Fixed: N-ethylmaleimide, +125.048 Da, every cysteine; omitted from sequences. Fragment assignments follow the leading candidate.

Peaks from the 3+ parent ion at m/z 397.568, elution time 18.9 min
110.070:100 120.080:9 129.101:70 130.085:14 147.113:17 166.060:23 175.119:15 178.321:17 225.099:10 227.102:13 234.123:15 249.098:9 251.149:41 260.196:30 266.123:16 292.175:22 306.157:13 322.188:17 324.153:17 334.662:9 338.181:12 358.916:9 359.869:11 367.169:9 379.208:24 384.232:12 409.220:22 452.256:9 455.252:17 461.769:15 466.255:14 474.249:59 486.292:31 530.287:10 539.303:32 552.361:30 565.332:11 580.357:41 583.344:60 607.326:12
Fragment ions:
m/z 147.113: y1 +K
m/z 260.196: y2 +L
m/z 486.292: y4 +PE
m/z 583.344: y5 +P
m/z 292.175: y5++
m/z 539.303: y9++
m/z 251.149: b2 +IH
m/z 379.208: b3 +Q
m/z 466.255: b8++
m/z 129.101: y1-H2O
m/z 130.085: y1-NH3
m/z 565.332: y5-H2O
m/z 461.769: y8-H2O++
m/z 227.102: internal-PE
m/z 266.123: internal-HQ
m/z 324.153: internal-PPE
m/z 367.169: internal-HQT
m/z 110.070: imm H
Plausible peptides: {"IHQTKPPELK": "near certain"}
Calculated monoisotopic mass: 1189.6819 Da; Bond coverage: 7 of 9; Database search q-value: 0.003; Observed mass: 1189.682 Da; Specificity: one end was not made by the enzyme

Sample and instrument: Species listed for the study: Yarrowia lipolytica and Rhodotorula toruloides. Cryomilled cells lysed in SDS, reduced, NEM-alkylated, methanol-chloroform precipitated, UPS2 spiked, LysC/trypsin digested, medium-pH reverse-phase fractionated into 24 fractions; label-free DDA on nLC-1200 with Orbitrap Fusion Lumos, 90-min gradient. Sample conditions: strain: IFO0880; material: cells; method: label-free data-dependent acquisition, Orbitrap Fusion Lumos. The protease used was trypsin. The peptide ions were fragmented by HCD.